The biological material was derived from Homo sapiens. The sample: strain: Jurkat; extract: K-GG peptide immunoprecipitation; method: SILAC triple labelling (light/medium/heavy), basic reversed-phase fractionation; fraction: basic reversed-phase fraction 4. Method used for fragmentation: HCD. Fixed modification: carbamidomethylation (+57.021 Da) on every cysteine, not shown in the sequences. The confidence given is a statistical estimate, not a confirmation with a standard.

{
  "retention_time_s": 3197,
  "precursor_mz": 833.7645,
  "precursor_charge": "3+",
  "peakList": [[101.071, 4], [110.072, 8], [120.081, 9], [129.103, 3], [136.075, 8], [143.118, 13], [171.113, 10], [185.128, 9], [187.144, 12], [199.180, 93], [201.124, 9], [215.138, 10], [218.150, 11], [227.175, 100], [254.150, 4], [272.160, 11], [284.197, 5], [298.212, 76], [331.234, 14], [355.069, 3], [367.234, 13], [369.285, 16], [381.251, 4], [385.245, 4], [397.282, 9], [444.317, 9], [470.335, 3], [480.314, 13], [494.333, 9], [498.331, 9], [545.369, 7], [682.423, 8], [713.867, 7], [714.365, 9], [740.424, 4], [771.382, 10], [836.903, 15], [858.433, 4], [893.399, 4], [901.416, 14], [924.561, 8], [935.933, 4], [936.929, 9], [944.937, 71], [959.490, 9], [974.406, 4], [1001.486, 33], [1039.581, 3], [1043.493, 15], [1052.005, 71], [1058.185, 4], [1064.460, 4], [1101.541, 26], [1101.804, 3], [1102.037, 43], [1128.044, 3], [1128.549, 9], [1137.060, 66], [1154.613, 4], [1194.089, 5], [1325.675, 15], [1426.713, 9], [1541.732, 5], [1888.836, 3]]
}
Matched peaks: 924.561 -> y8+, 1039.581 -> y9+ +D, 1154.613 -> y10+ +D, 1325.675 -> y12+ +GN, 1426.713 -> y13+ +T, 713.867 -> y13++, 1541.732 -> y14+ +D, 771.382 -> y14++, 836.903 -> y15++ +M, 901.416 -> y16++ +E, 1888.836 -> y17+ +S, 944.937 -> y17++, 1001.486 -> y18++ +I, 1052.005 -> y19++ +T, 1101.541 -> y20++ +V, 1137.060 -> y21++ +A, 227.175 -> b2+ +IL, 298.212 -> b3+ +A, 397.282 -> b4+ +V, 498.331 -> b5+ +T, 935.933 -> y17-H2O++, 1043.493 -> y19-NH3++, 1128.044 -> y21-H2O++, 1128.549 -> y21-NH3++, 480.314 -> b5-H2O+, 199.180 -> a2+, 369.285 -> a4+, 470.335 -> a5+, 143.118 -> internal AV-CO, 171.113 -> internal AV, 185.128 -> internal LA, 187.144 -> internal TI-CO, 201.124 -> internal VT, 215.138 -> internal TI, 254.150 -> internal AVT-H2O, 272.160 -> internal AVT, 284.197 -> internal LAV, 385.245 -> internal LAVT, 110.072 -> imm. H, 714.365 -> y13++ isotope, 1102.037 -> y20++ isotope
Peptide call: ILAVTISEMDTGNDDKHTLLAKN (prob. 99%)
Error: +1.2 ppm
Bonds covered: 13 of 22
Source protein: Short transient receptor potential channel 4-associated protein (TRPC4AP, Q8TEL6)
Residues: 248-270
Organism: Homo sapiens
Residues the ladder does not order: G12-N13, K16-N23